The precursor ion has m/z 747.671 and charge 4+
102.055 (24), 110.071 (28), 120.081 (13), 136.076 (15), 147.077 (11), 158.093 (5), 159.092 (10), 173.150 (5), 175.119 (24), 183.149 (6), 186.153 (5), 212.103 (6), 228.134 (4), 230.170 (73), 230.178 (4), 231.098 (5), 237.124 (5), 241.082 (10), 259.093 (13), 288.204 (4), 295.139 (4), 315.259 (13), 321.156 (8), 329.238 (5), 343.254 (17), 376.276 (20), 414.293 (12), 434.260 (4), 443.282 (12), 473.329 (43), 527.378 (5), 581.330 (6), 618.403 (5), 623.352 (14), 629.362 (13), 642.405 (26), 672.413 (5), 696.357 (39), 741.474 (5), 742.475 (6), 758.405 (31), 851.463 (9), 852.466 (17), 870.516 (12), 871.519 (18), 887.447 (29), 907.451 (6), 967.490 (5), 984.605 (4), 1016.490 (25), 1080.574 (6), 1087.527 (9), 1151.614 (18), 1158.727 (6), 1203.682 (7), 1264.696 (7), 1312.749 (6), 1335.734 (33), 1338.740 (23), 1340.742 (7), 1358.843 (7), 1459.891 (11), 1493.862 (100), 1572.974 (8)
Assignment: (tmt)-VNWEEEAASGLLTSLK(tmt)DNVPK(tmt)
Certainty: 0.99
Also possible: none close
Calculated monoisotopic mass: 2986.6584 Da; Bond coverage: 14 of 20; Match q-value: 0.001; Protein match: Apolipoprotein B-100 (APOB, P04114); Protein positions: 4056-4076; Precursor neutral mass: 2986.655 Da
Labelled peaks:
| m/z | ion |
|---|---|
| 102.055 | immonium E |
| 159.092 | immonium W |
| 230.170 | whole tag |
| 329.238 | b1 |
| 376.276 | y1 |
| 443.282 | b2 |
| 473.329 | y2 |
| 629.362 | b3 |
| 758.405 | b4 |
| 887.447 | b5 |
| 1016.490 | b6 |
| 1087.527 | b7 |
| 1151.614 | b17^2+ |
| 1158.727 | y6 |
| 1264.696 | y19-17^2+ |
| 1358.843 | y8 |
| 1459.891 | y9 |
| 1572.974 | y10 |

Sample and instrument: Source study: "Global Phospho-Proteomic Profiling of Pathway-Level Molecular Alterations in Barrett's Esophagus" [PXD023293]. The specimen is from Homo sapiens. The proteins were cleaved with trypsin. Analysis was carried out on Q Exactive HF-X. The software merged each recognised isotope cluster into one peak at charge 1.